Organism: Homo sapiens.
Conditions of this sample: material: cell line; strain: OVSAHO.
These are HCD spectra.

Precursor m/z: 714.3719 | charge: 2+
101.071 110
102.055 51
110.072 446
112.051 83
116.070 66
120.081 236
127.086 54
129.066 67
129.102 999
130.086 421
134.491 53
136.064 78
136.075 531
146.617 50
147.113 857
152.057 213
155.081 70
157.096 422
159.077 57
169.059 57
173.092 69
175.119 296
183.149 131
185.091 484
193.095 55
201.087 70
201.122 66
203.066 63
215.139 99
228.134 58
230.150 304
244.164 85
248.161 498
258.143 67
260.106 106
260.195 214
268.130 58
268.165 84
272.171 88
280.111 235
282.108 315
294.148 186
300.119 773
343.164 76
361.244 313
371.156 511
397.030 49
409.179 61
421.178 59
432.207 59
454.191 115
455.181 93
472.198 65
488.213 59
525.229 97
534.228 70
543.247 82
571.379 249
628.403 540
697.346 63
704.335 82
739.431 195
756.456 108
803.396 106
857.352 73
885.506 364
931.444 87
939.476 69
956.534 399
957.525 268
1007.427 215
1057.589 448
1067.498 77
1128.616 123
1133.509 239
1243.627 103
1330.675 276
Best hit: PSDATAEQGPILTK
Confidence in the match: 99%
Also possible: n/a
PTMs: none
Formula: C61H102N16O23
Calculated mass: 1426.7304 Da
Precursor mass error: -0.8 ppm
Matched intensity: 65%
Protein: Interleukin enhancer-binding factor 3 (ILF3, Q12906)
Peaks accounted for:
* 147.113 = y1
* 248.161 = y2
* 361.244 = y3
* 571.379 = y5
* 628.403 = y6
* 756.456 = y7
* 885.506 = y8
* 956.534 = y9
* 1057.589 = y10
* 1128.616 = y11
* 1330.675 = y13
* 185.091 = b2
* 300.119 = b3
* 371.156 = b4
* 472.198 = b5
* 543.247 = b6
* 857.352 = b9
* 1067.498 = b11
* 129.102 = y1-H2O
* 130.086 = y1-NH3
* 230.150 = y2-H2O
* 739.431 = y7-NH3
* 282.108 = b3-H2O
* 454.191 = b5-H2O
* 525.229 = b6-H2O
* 157.096 = a2
* 127.086 = int. GP-CO
* 155.081 = int. GP
* 173.092 = int. AT
* 201.087 = int. AE
* 203.066 = int. SD
* 215.139 = int. LT
* 268.165 = int. GPI
* 101.071 = Q immonium
* 102.055 = E immonium